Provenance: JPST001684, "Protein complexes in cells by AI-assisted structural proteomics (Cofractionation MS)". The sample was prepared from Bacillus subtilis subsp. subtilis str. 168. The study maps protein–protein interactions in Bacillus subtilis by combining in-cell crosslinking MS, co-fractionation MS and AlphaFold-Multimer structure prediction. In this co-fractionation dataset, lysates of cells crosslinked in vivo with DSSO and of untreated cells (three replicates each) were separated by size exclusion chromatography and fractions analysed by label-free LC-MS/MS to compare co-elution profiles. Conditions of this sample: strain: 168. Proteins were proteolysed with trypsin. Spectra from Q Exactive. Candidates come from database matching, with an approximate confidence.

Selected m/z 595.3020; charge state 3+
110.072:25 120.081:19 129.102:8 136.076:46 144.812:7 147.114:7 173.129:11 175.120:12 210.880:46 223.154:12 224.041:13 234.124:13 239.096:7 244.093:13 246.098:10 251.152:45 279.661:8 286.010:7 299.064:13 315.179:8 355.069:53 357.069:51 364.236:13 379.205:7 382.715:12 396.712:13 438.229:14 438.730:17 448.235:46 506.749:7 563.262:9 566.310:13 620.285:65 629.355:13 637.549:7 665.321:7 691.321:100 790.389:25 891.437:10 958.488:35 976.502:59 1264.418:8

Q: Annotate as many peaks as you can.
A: 175.120: y1 | 448.235: y4 | 563.262: y5 | 620.285: y6 | 691.321: y7 | 790.389: y8 | 891.437: y9 | 251.152: b2 | 364.236: b3 | 279.661: b5 2+ | 629.355: b6 | 315.179: b6 2+ | 396.712: b7 2+ | 438.229: b8-H2O 2+ | 976.502: b9-H2O | 223.154: a2 | 244.093: internal AGD | 110.072: immonium H | 136.076: immonium Y

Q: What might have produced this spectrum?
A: LHIGHAYTTVAGDAMAR
Conf.: 0.99

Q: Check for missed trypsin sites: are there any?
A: Count: 0.

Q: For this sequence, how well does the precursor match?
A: m/z (calc) = 595.3018; error = +0.4 ppm.